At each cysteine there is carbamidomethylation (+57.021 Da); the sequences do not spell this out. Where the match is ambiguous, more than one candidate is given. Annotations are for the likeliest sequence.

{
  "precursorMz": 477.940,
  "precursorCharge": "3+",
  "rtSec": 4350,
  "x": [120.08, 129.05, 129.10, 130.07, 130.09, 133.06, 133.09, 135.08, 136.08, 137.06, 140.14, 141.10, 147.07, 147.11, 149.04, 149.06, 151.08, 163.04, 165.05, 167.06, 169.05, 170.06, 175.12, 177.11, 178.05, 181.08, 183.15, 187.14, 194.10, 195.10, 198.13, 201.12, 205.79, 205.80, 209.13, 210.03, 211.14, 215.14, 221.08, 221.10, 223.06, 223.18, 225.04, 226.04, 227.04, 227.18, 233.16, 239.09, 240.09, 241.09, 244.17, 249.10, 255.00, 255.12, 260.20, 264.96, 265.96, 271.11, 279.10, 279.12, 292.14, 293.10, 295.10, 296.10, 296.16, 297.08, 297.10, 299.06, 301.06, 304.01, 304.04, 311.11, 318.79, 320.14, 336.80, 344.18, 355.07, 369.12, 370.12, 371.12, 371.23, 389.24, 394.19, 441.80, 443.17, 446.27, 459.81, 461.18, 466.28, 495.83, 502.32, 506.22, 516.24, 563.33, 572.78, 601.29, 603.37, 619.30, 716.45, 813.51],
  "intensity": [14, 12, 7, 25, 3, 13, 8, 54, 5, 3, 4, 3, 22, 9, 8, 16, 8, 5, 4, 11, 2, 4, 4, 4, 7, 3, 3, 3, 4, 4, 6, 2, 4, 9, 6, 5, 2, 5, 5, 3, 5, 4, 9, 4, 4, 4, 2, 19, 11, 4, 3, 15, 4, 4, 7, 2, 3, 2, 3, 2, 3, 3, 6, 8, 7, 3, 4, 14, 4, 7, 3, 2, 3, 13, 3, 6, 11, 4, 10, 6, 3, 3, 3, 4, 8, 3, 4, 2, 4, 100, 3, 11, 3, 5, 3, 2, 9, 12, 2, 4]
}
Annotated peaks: {"y1 +K": 147.11, "y2 +I": 260.20, "y3 +E": 389.24, "y4 +I": 502.32, "y5 +T": 603.37, "y6 +L": 716.45, "y7 +P": 813.51, "b2 +[-17.0265]-QH": 249.10, "b3 +A": 320.14, "b4 +W": 506.22, "b5 +L": 619.30, "y1-H2O": 129.10, "y1-NH3": 130.09, "y3-H2O": 371.23, "b5-H2O": 601.29, "a2": 221.10, "a3": 292.14}
Putative peptide: [-17.0265]-QHAWLPLTIEIK
P(correct): 0.90
PTMs: cyclisation to pyroglutamate on the N-terminus
Calculated monoisotopic mass: 1430.7922 Da
Cleavages seen: 10 of 11
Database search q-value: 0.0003
From protein: T-cell leukemia/lymphoma protein 1A (TCL1A, P56279)
Position in protein: 31-42
Measured neutral mass: 1430.798 Da

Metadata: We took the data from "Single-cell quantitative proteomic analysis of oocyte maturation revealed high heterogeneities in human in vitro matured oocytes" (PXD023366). organism=Homo sapiens. The sample: material: oocyte (single cell); time: germinal vesicle stage; treatment: none (immature). Digested with trypsin. Acquisition: HCD on Q Exactive HF.